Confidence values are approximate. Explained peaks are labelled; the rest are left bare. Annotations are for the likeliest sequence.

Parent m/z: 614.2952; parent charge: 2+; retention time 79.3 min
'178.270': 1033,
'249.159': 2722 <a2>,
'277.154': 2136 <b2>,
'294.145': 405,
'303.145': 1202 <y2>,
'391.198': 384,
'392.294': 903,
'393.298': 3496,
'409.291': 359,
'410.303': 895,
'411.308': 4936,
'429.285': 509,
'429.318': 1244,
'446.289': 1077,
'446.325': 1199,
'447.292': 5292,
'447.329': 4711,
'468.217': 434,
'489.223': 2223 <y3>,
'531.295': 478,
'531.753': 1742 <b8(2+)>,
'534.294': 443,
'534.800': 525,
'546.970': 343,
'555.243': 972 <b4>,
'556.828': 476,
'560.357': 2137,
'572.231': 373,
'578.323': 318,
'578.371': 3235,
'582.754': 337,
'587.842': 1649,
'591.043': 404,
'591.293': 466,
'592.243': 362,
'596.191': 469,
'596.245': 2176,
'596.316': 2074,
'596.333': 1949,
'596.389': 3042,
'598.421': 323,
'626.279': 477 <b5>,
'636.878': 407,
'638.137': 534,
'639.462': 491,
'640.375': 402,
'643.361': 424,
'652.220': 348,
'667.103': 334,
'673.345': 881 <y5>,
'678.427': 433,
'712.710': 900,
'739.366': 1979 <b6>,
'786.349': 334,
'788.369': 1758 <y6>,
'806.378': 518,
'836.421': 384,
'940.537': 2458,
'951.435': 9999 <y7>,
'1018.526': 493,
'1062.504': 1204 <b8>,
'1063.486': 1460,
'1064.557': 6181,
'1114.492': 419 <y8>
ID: LYYDAIWHF
Confidence: 99%
Also possible: none
Precursor error: -0.2 ppm | Share of listed intensity explained: 30% | Bonds covered: 8 of 8 | Residues whose order the peaks leave open: none

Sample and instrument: The sample analysed here came from Homo sapiens. Sample details: extract: HLA ligand immunoaffinity purification; method: Orbitrap Fusion Lumos DDA. The peptides were analyzed without enzymatic digestion. The data were collected using CID fragmentation.